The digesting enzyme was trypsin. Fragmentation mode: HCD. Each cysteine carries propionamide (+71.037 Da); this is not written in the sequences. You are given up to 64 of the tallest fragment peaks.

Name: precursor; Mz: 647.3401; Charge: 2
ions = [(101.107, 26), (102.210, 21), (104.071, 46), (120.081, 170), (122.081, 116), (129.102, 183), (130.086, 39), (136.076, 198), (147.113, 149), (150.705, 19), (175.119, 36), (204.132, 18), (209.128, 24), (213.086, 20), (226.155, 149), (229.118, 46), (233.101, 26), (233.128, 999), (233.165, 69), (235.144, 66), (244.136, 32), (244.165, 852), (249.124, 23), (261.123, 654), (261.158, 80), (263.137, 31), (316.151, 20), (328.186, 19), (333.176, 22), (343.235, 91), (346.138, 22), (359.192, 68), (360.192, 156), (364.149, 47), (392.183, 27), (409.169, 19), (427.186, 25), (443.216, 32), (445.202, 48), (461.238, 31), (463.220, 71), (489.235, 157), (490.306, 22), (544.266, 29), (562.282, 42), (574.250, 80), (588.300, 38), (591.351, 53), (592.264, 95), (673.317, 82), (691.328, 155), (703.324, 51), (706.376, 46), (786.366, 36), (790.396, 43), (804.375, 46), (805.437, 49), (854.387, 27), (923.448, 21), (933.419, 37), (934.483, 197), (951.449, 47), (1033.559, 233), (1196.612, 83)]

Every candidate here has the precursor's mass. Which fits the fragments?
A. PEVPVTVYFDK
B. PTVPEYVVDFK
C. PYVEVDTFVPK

It is C, PYVEVDTFVPK. Matched fragment ions of the b and y series: 2 for A, 2 for B and 17 for C.

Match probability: 99%
Peak labels: 147.113 y1, 244.165 y2, 343.235 y3, 490.306 y4, 591.351 y5, 706.376 y6, 805.437 y7, 934.483 y8, 1033.559 y9, 1196.612 y10, 261.123 b2, 360.192 b3, 489.235 b4, 588.300 b5, 703.324 b6, 804.375 b7, 951.449 b8, 129.102 y1-H2O, 130.086 y1-NH3, 226.155 y2-H2O, 786.366 b7-H2O, 933.419 b8-H2O, 233.128 a2, 461.238 a4, 923.448 a8, 229.118 internal VE, 235.144 internal YV-CO, 249.124 internal TF, 263.137 internal YV, 316.151 internal VDT, 328.186 internal VEV, 346.138 internal DTF-H2O, 364.149 internal DTF, 392.183 internal YVE, 443.216 internal VEVD, 463.220 internal VDTF, 101.107 immonium K, 120.081 immonium F, 136.076 immonium Y